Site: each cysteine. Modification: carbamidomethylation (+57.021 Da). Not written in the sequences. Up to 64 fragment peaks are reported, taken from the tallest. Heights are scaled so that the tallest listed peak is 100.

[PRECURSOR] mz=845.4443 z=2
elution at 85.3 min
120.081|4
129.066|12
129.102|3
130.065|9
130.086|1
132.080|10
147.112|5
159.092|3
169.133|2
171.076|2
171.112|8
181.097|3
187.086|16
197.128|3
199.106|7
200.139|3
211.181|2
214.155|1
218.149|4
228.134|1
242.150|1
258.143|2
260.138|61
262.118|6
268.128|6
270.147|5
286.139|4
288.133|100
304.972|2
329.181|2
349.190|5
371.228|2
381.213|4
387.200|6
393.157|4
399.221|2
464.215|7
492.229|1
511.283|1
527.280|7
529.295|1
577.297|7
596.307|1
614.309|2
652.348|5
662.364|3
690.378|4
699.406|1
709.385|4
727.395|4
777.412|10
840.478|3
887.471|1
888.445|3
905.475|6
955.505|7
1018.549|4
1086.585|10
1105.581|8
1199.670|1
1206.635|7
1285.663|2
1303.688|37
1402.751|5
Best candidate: TWVPTSLQSLIDMAK
Confidence: 99%
Alternatives: n/a
PTMs: none
Molecular formula: C76H124N18O23S
Bond coverage: 13 of 14
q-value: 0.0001
Taxon: Mus musculus
Neutral mass: 1688.874 Da
Order not fixed by the main ion series: T1-W2
Interpreted peaks:
ion	m/z
y1	147.112
y2	218.149
y3	349.190
y4	464.215
y5	577.297
y6	690.378
y7	777.412
y8	905.475
y9	1018.549
y10	1105.581
y11	1206.635
y12	1303.688
y12++	652.348
y13	1402.751
b2	288.133
b3	387.200
y1-H2O	129.102
y1-NH3	130.086
y2-H2O	200.139
y8-H2O	887.471
y8-NH3	888.445
y12-H2O	1285.663
a2	260.138
internal-VP-CO	169.133
internal-PT-CO	171.112
internal-PT-H2O	181.097
internal-VP	197.128
internal-PT	199.106
internal-LQ-CO	214.155
internal-LQ	242.150
internal-PTS-H2O	268.128
internal-PTS	286.139
internal-SLQ	329.181
internal-PTSL	399.221
internal-PTSLQ	527.280
internal-PTSLQS	614.309
imm W	159.092

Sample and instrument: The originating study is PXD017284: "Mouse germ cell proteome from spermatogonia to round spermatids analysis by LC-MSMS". The sample material stems from Mus musculus. Recorded for this sample: material: male germ cells; fraction: fraction 5. Proteolysis was carried out with trypsin. Which instrument and fragmentation? Q Exactive HF and HCD.